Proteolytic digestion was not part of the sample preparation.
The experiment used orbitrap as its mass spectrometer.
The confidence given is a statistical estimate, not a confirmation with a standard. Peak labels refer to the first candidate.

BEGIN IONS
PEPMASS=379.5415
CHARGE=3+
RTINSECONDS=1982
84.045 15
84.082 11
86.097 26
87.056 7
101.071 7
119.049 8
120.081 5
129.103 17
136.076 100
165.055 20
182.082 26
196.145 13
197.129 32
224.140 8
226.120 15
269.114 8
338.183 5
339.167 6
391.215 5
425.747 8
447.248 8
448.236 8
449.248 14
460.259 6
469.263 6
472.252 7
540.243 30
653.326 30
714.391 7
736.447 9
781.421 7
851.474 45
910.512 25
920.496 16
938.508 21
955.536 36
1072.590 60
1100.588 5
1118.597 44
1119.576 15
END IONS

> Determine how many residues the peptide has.
9 residues in total.

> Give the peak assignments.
{"imm Y": 136.076, "b7-NH3": 851.474, "b8": 955.536, "y5": 653.326, "y4": 540.243, "imm L/I": 86.097, "y1": 182.082, "b8-NH3": 938.508, "imm Q-NH3": 84.045, "imm K-NH3": 84.082, "b6-NH3": 736.447, "b7-H2O 2+": 425.747, "y7 2+": 448.236, "b2-H2O": 224.140, "y2": 269.114, "internal IRDS": 472.252, "imm N": 87.056, "y6": 781.421, "a1": 101.071, "b8-H2O 2+": 469.263, "b3-NH3": 339.167, "b3-H2O": 338.183, "y6 2+": 391.215}

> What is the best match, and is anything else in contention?
QLNKIRDSY (confident, 99%)

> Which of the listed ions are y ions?
y1, y2, y4, y5, y6 and y7.

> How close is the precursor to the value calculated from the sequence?
Against the calculated m/z of 379.5401, the error is +3.6 ppm.

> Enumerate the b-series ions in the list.
b8.

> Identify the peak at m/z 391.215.
At m/z 391.215 the ion is y6 2+, which denotes the last 6 residues (KIRDSY), charge 2+.